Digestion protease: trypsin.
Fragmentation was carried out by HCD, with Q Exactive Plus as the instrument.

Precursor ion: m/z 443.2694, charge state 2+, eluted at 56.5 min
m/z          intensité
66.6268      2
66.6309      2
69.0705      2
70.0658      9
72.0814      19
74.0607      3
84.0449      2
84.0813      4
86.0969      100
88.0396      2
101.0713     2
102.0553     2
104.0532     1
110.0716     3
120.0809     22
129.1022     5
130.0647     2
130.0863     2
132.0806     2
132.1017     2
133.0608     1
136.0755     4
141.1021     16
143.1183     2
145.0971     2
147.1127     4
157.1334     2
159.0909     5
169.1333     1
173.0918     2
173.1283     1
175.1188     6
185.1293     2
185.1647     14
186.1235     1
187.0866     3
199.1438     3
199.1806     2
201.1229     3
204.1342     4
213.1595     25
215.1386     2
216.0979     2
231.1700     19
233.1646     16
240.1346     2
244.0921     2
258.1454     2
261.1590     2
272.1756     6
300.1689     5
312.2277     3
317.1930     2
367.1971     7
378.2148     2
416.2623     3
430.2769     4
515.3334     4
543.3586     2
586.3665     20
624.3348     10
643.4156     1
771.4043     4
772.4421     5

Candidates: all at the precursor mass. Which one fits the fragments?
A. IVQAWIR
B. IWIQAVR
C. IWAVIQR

Result: C, IWAVIQR.

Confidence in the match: 98%
Interpreted peaks:
y1 175.1188
y3 416.2623
y4 515.3334
y5 586.3665
y6 772.4421
b2 300.1689
y6-NH3 2+ 378.2148
a2 272.1756
int(VI-CO) 185.1647
int(VI) 213.1595
immonium V 72.0814
immonium Q-NH3 84.0449
immonium L/I 86.0969
immonium Q 101.0713
immonium W 159.0909